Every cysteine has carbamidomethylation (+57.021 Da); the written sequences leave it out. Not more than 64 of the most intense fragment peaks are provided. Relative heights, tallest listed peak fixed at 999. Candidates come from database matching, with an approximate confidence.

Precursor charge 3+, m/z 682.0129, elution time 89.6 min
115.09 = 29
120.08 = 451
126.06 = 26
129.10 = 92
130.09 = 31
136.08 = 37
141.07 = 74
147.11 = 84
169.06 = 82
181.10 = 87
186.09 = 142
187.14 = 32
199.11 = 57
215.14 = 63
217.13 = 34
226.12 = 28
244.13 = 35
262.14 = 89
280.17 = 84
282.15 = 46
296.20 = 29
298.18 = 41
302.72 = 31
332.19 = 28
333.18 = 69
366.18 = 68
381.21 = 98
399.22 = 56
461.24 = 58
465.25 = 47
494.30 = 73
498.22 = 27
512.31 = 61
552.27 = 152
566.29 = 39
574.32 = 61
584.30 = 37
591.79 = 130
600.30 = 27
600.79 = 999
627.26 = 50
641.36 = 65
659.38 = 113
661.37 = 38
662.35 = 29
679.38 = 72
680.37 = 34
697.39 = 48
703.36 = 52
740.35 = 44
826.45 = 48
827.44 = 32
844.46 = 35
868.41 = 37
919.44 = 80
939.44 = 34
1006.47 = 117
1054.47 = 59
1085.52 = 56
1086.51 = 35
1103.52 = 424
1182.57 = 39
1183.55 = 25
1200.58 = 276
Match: ANPTVTLFPPSSEELQAN(deam)K
Certainty: 0.98
Modified residues: deamidation on N18
Formula: C90H142N22O32
Monoisotopic mass: 2043.0161 Da
Explained intensity: 84%
Bond coverage: 13 of 18
Observed mass: 2043.017 Da
Assignments:
600.79,y11++
120.08,imm F
1103.52,y10
1200.58,y11
552.27,y10++
186.09,b2
591.79,y11-H2O++
1006.47,y9
659.38,int PTVTLF
129.10,y1-H2O
262.14,y2
181.10,int PT-H2O
147.11,y1
280.17,int PTV-H2O
169.06,b2-NH3
919.44,y8
679.38,b7-H2O
333.18,y3
366.18,b4-H2O
215.14,int TL
574.32,y5
512.31,int PTVTL
461.24,y4
199.11,int PT
1085.52,y10-H2O
399.22,int PTVT
703.36,y6
627.26,int PPSSEE
697.39,b7
826.45,b8-H2O
465.25,b5-H2O
282.15,int PPS
298.18,int PTV
566.29,b6-H2O
1182.57,y11-H2O
584.30,b6
244.13,y2-H2O
844.46,b8
187.14,int TL-CO
130.09,y1-NH3
498.22,int PPSSE
1183.55,y11-NH3

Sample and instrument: The sample under study is from Homo sapiens. Sample conditions: material: saliva; clinical group: healthy; fraction: 8. The digest was prepared with trypsin. Fragment ions were generated by HCD.